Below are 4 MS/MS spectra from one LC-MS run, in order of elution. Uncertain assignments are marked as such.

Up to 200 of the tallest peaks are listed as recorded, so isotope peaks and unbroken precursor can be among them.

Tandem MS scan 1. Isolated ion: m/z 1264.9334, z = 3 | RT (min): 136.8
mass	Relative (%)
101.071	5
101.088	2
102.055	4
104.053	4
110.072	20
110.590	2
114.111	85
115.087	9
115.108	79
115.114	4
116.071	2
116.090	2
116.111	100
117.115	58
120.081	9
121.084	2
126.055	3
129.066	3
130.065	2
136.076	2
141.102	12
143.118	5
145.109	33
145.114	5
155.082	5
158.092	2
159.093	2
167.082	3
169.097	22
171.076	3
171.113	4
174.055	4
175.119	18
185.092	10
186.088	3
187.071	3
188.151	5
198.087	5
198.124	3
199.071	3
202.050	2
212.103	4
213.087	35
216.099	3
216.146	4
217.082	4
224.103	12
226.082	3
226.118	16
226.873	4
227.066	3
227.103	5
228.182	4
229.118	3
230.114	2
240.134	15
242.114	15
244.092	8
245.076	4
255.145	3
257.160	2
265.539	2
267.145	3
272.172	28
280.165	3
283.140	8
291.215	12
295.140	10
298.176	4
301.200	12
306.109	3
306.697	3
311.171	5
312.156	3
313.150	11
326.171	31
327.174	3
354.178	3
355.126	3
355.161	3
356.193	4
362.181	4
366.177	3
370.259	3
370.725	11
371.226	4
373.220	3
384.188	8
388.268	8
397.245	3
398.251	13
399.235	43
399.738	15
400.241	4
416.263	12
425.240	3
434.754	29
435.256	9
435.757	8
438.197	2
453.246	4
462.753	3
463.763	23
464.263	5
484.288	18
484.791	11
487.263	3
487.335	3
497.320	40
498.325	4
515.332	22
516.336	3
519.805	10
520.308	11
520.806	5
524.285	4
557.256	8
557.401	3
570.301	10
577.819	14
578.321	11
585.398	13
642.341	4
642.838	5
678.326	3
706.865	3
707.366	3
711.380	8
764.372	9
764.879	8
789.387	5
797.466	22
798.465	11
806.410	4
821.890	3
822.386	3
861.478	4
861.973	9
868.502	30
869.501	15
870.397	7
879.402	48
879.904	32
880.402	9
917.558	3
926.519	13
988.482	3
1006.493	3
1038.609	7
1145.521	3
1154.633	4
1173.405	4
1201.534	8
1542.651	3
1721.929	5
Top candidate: [+144.1021]-APK[+144.1021]PEDIDEEDDDVPDLVENFDEASK[+144.1021]NEAN at M+1
Conf.: more likely than not
Close rivals: [+144.1021]-APK[+144.1021]PEDIDEEDDDVPDLVEN[+0.9840]FDEASK[+144.1021]NEAN (less likely)
Deamidation and a 13C precursor both add about 1 Da.
Explained peaks, taking the likeliest candidate:
imm(E)	102.055
reporter ion	114.111
reporter ion	115.108
reporter ion	115.114
reporter ion	116.111
reporter ion	117.115
imm(F)	120.081
imm(F) 13C	121.084
whole tag	145.109
y2-H2O	186.088
y2-NH3	187.071
a1	188.151
b1	216.146
b5-H2O(2+)	397.245
b6(2+)	463.763
b6(2+) 13C	464.263
b7(2+)	520.308
b7(2+) 13C	520.806
a3	557.401
b8(2+)	577.819
b8(2+) 13C	578.321
b3	585.398
b9(2+)	642.341
b9(2+) 13C	642.838
b10(2+)	706.865
b10(2+) 13C	707.366
b11(2+)	764.372
b11(2+) 13C	764.879
y6-NH3	789.387
y6	806.410
b12(2+)	821.890
b12(2+) 13C	822.386
b13-H2O(2+)	870.397
b13(2+)	879.402
b13(2+) 13C	879.904
b13(2+) 13C2	880.402
b6	926.519
y8-H2O	988.482
y8	1006.493
b8	1154.633

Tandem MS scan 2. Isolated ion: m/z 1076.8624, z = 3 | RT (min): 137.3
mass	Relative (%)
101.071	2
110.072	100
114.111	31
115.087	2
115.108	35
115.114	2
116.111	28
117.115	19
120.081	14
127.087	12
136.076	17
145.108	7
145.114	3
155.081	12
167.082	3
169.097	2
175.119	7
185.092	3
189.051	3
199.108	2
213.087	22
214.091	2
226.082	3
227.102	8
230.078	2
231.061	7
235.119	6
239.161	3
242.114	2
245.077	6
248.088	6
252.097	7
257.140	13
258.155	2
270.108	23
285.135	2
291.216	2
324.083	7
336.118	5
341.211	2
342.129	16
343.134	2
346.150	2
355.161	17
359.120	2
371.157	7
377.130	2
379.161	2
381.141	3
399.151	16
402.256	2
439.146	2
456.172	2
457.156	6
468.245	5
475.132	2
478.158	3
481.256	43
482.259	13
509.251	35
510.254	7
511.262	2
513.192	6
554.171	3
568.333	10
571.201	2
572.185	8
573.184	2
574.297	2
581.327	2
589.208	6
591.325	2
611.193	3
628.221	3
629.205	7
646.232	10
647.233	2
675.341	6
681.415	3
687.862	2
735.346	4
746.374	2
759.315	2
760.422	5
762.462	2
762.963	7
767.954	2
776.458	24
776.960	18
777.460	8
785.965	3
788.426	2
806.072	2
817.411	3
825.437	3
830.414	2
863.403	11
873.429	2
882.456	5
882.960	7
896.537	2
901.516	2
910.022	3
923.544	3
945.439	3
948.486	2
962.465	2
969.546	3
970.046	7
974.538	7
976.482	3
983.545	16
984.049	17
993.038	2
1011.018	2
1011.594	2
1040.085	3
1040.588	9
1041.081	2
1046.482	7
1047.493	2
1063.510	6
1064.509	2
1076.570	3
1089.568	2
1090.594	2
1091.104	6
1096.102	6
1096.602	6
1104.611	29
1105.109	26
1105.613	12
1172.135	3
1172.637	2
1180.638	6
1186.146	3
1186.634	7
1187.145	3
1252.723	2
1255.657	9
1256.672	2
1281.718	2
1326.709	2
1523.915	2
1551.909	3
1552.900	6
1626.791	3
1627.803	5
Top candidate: [+144.1021]-RT[+79.9663]PSLLEQEVK[+144.1021]PSTELEYLGPDEND at M+1
Conf.: about even
Close rivals: [+144.1021]-RTPS[+79.9663]LLEQEVK[+144.1021]PSTELEYLGPDEND at M+1 (about even)
Same sequence; the site is what is uncertain.
Explained peaks, taking the likeliest candidate:
imm(Q)	101.071
reporter ion	114.111
reporter ion	115.108
reporter ion	115.114
reporter ion	116.111
reporter ion	117.115
imm(Y)	136.076
whole tag	145.108
y2-H2O	230.078
y2-NH3	231.061
y2	248.088
int. GPD	270.108
b5-H3PO4(2+)	341.211
int. PDE	342.129
int. PDE 13C	343.134
y3-H2O	359.120
y3	377.130
int. GPDE	399.151
int. PDEN	456.172
y4-NH3	475.132
b4-H3PO4	568.333
y5-H2O	571.201
y5-NH3	572.185
y5-NH3 13C	573.184
y5	589.208
y6-H2O	628.221
y6-NH3	629.205
y6	646.232
y6 13C	647.233
b5-H3PO4	681.415
y7	759.315
b11-H3PO4(2+)	776.458
b11-H3PO4(2+) 13C	776.960
b11-H3PO4(2+) 13C2	777.460
b11(2+)	825.437
b7-H3PO4	923.544
b15-H3PO4(2+)	983.545
b15-H3PO4(2+) 13C	984.049
b16-H3PO4(2+)	1040.085
b16-H3PO4(2+) 13C	1040.588
b16-H3PO4(2+) 13C2	1041.081
b17-H3PO4(2+)	1104.611
b17-H3PO4(2+) 13C	1105.109
b17-H3PO4(2+) 13C2	1105.613
b9-H3PO4	1180.638
b18-H3PO4(2+)	1186.146
b11-H3PO4	1551.909
b11-H3PO4 13C	1552.900

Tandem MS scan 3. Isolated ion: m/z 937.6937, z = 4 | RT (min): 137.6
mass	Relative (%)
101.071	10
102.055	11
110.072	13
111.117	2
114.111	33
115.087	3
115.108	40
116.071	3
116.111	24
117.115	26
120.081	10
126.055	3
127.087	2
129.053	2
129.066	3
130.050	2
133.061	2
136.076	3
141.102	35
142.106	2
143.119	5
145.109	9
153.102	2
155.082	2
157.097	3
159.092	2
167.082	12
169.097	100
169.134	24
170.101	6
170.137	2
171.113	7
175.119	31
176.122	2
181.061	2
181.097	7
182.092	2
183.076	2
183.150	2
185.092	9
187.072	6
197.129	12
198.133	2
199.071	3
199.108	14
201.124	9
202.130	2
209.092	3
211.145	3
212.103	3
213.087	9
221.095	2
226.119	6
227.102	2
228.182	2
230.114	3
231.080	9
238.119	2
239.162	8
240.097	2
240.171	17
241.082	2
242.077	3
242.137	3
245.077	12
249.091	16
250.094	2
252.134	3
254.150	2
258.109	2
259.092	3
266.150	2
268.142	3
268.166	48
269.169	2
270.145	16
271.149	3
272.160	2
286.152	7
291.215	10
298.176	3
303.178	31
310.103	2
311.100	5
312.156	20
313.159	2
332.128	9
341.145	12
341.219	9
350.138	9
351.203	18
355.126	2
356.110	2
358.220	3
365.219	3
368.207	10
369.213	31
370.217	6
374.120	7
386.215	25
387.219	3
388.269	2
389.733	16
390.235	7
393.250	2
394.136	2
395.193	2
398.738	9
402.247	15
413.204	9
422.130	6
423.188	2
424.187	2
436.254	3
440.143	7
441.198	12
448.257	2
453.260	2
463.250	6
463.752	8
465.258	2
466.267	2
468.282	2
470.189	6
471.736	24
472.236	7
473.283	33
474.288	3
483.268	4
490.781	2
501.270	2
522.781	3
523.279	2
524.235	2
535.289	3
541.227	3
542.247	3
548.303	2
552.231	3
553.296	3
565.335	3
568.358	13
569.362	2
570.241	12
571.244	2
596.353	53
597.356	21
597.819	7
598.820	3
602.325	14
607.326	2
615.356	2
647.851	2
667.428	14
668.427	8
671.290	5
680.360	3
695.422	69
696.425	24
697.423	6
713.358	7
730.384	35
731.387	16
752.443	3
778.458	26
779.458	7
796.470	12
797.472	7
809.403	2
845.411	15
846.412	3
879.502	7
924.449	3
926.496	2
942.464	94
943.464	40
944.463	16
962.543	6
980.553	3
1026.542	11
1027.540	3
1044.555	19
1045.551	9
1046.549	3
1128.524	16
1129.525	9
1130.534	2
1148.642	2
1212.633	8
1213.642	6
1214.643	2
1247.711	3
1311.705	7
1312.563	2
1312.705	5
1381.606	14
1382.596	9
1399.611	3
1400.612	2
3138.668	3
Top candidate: [+144.1021]-GPSPLVTM[+15.9949]TPAVPAVT[+79.9663]PVDEESSDGEPDQEAVQR at M+2
Conf.: about even
Close rivals: [+144.1021]-GPSPLVTM[+15.9949]TPAVPAVTPVDEES[+79.9663]SDGEPDQEAVQR at M+2 (less likely); [+144.1021]-GPSPLVTM[+15.9949]TPAVPAVTPVDEESS[+79.9663]DGEPDQEAVQR at M+2 (less likely)
Same sequence; the site is what is uncertain.
Explained peaks, taking the likeliest candidate:
imm(Q)	101.071
imm(E)	102.055
reporter ion	114.111
reporter ion	115.108
reporter ion	116.111
reporter ion	117.115
int. PA-CO	141.102
int. PA-CO 13C	142.106
int. AV-CO	143.119
whole tag	145.109
int. PS-CO	157.097
int. PS-H2O	167.082
int. PA	169.097
int. VP-CO	169.134
int. PA 13C	170.101
int. VP-CO 13C	170.137
int. AV	171.113
y1	175.119
y1 13C	176.122
int. TP-H2O	181.097
int. PL-CO	183.150
int. PS	185.092
int. GE	187.072
int. VP	197.129
int. VP 13C	198.133
int. TP	199.108
int. VT	201.124
b1	202.130
int. EP-H2O	209.092
int. PL	211.145
int. PD	213.087
int. TM[+15.9949]-CO	221.095
int. EP	227.102
int. QE-CO	230.114
int. TM[+15.9949]-H2O	231.080
int. QE-H2O	240.097
int. EE-H2O	241.082
int. DE	245.077
int. TM[+15.9949]	249.091
int. TM[+15.9949] 13C	250.094
int. TPA-H2O	252.134
int. QE	258.109
int. EE	259.092
int. PAV	268.166
int. PAV 13C	269.169
int. TPA	270.145
int. TPA 13C	271.149
y2-NH3	286.152
int. SPL	298.176
y2	303.178
int. PVD	312.156
int. PVD 13C	313.159
int. TM[+15.9949]T-H2O	332.128
int. PDQ	341.145
int. TM[+15.9949]T	350.138
int. DEE-H2O	356.110
a3	358.220
int. PAVP	365.219
b3-H2O	368.207
int. TPAV	369.213
int. TPAV 13C	370.217
int. DEE	374.120
b3	386.215
b3 13C	387.219
y3	402.247
int. PAVPA	436.254
int. PVDE	441.198
b4-H2O	465.258
int. EPDQ	470.189
y8(2+)	471.736
y8(2+) 13C	472.236
y4	473.283
y4 13C	474.288
b4	483.268
int. PDQEA	541.227
a5	568.358
a5 13C	569.362
int. PVDEE	570.241
int. PVDEE 13C	571.244
b5	596.353
b5 13C	597.356
y5	602.325
a6	667.428
a6 13C	668.427
b6	695.422
b6 13C	696.425
b6 13C2	697.423
y6-NH3	713.358
y6	730.384
y6 13C	731.387
b7-H2O	778.458
b7-H2O 13C	779.458
b7	796.470
b7 13C	797.472
y7	845.411
y7 13C	846.412
b8-CH4SO	879.502
y8-H2O	924.449
y8	942.464
y8 13C	943.464
y8 13C2	944.463
b9-CH4SO	980.553
b9-H2O	1026.542
b9-H2O 13C	1027.540
b9	1044.555
b9 13C	1045.551
b9 13C2	1046.549
y10	1128.524
y10 13C	1129.525
y10 13C2	1130.534
b11-CH4SO	1148.642
b11	1212.633
b11 13C	1213.642
b11 13C2	1214.643
b12-CH4SO	1247.711
b12	1311.705
b12 13C	1312.705
y13-H2O	1399.611
y13-H2O 13C	1400.612

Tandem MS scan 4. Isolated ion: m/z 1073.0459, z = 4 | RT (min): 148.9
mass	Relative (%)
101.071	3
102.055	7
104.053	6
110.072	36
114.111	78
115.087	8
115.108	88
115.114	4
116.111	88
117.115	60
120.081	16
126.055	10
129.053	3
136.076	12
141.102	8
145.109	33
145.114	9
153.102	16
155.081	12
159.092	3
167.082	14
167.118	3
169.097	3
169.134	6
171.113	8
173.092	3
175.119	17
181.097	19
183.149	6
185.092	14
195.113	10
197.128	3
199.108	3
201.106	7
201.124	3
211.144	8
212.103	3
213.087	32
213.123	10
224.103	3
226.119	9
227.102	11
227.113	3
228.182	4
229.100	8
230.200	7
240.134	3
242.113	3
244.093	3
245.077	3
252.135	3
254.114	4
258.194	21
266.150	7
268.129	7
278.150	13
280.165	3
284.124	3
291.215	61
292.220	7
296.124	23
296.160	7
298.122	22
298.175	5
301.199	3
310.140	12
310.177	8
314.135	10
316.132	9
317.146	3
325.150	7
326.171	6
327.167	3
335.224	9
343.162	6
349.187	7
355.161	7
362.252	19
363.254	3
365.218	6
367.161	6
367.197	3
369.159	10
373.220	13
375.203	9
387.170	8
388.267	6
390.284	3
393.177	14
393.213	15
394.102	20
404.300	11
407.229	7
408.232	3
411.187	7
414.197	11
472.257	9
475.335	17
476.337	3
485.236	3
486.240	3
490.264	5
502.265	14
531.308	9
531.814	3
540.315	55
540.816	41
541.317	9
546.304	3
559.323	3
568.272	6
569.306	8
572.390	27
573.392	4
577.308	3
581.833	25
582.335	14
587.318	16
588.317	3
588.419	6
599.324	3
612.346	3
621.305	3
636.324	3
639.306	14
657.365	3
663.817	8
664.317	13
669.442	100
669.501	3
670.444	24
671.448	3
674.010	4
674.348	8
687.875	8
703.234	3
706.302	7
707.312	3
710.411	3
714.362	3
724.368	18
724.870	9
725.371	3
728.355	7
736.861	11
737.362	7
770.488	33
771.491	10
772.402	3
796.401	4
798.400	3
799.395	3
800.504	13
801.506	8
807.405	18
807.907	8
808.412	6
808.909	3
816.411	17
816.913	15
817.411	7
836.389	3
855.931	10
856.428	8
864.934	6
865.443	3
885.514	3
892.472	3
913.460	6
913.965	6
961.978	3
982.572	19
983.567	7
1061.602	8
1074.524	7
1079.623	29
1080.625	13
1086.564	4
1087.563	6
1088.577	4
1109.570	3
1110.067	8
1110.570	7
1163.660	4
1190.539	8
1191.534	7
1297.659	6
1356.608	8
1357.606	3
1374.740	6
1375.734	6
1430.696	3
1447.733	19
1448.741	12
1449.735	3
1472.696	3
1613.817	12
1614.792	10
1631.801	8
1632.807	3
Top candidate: [+144.1021]-IPQEPRPSPEGDPSPPPPPTPMSALVPDT[+79.9663]PPDTPPALK[+144.1021] at M+1
Conf.: highly likely
Explained peaks:
imm(Q)	101.071
imm(E)	102.055
imm(M)	104.053
reporter ion	114.111
reporter ion	115.108
reporter ion	115.114
reporter ion	116.111
reporter ion	117.115
int. PA-CO	141.102
whole tag	145.109
int. PS-H2O	167.082
int. PP-CO	167.118
int. PA	169.097
int. VP-CO	169.134
int. PT-CO	171.113
int. PT-H2O	181.097
int. PS	185.092
int. PP	195.113
int. VP	197.128
int. PT	199.108
int. PM-CO	201.106
int. DP	213.087
int. PQ	226.119
int. EP	227.102
int. PM	229.100
a1	230.200
b1	258.194
int. PPA	266.150
int. PPT-H2O	278.150
int. PEG	284.124
y1	291.215
y1 13C	292.220
int. SPE-H2O	296.124
int. PPT	296.160
int. PMS-H2O	298.122
int. PPD	310.140
int. SPE	314.135
int. PMS	316.132
y5(2+)	335.224
int. PQE	355.161
int. TPPA	367.197
int. PMSA	387.170
int. PPPT	393.213
int. PDT[+79.9663]	394.102
y2	404.300
int. PSPE	411.187
y3	475.335
y3 13C	476.337
int. PPPPT	490.264
y9-H2O(2+)	531.308
y9-H2O(2+) 13C	531.814
y9(2+)	540.315
y9(2+) 13C	540.816
y9(2+) 13C2	541.317
y4	572.390
y4 13C	573.392
y10-H3PO4(2+)	581.833
y10-H3PO4(2+) 13C	582.335
int. PPPPPT	587.318
int. PPPPPT 13C	588.317
int. PMSALV	599.324
b4	612.346
int. PPPTPM	621.305
y5	669.442
y5 13C	670.444
y5 13C2	671.448
y12-H3PO4(2+)	687.875
int. PDT[+79.9663]PPD	703.234
b12(2+)	724.368
b12(2+) 13C	724.870
b12(2+) 13C2	725.371
y12-NH3(2+)	728.355
y12(2+)	736.861
y12(2+) 13C	737.362
y6	770.488
y6 13C	771.491
b14-H2O(2+)	807.405
b14-H2O(2+) 13C	807.907
b14-H2O(2+) 13C2	808.412
b14-H2O(2+) 13C3	808.909
b14(2+)	816.411
b14(2+) 13C	816.913
b14(2+) 13C2	817.411
b15-H2O(2+)	855.931
b15-H2O(2+) 13C	856.428
b15(2+)	864.934
b15(2+) 13C	865.443
y7	885.514
b16(2+)	913.460
b16(2+) 13C	913.965
y8	982.572
y8 13C	983.567
y9-H2O	1061.602
y9	1079.623
y9 13C	1080.625
b20(2+)	1109.570
b20(2+) 13C	1110.067
b20(2+) 13C2	1110.570
y12-H3PO4	1374.740
y12-H3PO4 13C	1375.734
b12-NH3	1430.696
b12	1447.733
b12 13C	1448.741
b12 13C2	1449.735
b14-H2O	1613.817
b14-NH3	1614.792
b14	1631.801
b14 13C	1632.807

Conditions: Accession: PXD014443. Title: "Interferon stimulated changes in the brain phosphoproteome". The sample comes from Mus musculus. The study asks how type I interferon (IFN-α) changes protein phosphorylation in the brain. Primary mouse microglia and astrocytes were treated with IFN-α for 0, 5, 15 and 30 min, and cerebella of transgenic GIFN39 mice with brain-targeted IFN-α production were compared with wild-type mice. Conditions were multiplexed with isobaric labels, and peptides were split into phospho-enriched and non-phosphorylated populations with HILIC fractionation. Experimental condition: material: primary astrocytes; extract: singly phosphorylated peptides; fraction: 2. Enzyme: trypsin. Analysis was carried out on Q Exactive.